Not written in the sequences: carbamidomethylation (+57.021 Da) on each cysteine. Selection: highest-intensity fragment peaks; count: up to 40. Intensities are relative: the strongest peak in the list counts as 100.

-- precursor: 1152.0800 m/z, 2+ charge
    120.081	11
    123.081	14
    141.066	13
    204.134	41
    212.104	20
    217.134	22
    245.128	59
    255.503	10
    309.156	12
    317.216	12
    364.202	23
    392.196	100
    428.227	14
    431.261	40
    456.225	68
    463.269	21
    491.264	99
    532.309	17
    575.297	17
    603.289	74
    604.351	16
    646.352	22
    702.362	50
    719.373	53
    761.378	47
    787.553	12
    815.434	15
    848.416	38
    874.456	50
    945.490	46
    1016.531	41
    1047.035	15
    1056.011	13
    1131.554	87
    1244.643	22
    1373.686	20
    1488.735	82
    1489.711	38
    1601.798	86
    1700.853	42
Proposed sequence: (carb)-PAPFFVLDEIDAALDNTNIGK
Confidence: 99%
Mods: carbamylation on the N-terminus | Monoisotopic mass: 2302.1481 Da | Mass error: -1.2 ppm | Share of listed intensity explained: 88% | Bonds covered: 19 of 20 | Protein's organism: Homo sapiens
Matched peaks:
  392.20 internal-PFF
  491.26 internal-PFFV
  1131.55 y(11)
  1601.80 y(15)
  1488.74 y(14)
  603.29 b(5)
  456.23 b(4)
  245.13 internal-PF
  719.37 internal-PFFVLD
  702.36 b(6)
  874.46 y(8)
  761.38 y(7)
  945.49 y(9)
  1700.85 y(16)
  1016.53 y(10)
  204.13 y(2)
  431.26 y(4)
  217.13 internal-PF-CO
  1244.64 y(12)
  646.35 y(6)
  212.10 b(2)
  1373.69 y(13)
  575.30 a(5)
  532.31 y(5)
  604.35 internal-PFFVL
  815.43 b(7)
  428.23 a(4)
  141.07 b(1)
  309.16 b(3)
  317.22 y(3)
  120.08 imm. F

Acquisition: Organism of origin: Homo sapiens. Sample details: run type: fraction series; strain: HEK293; material: cells; fraction: 02. Digest: trypsin. Precursors were fragmented using HCD.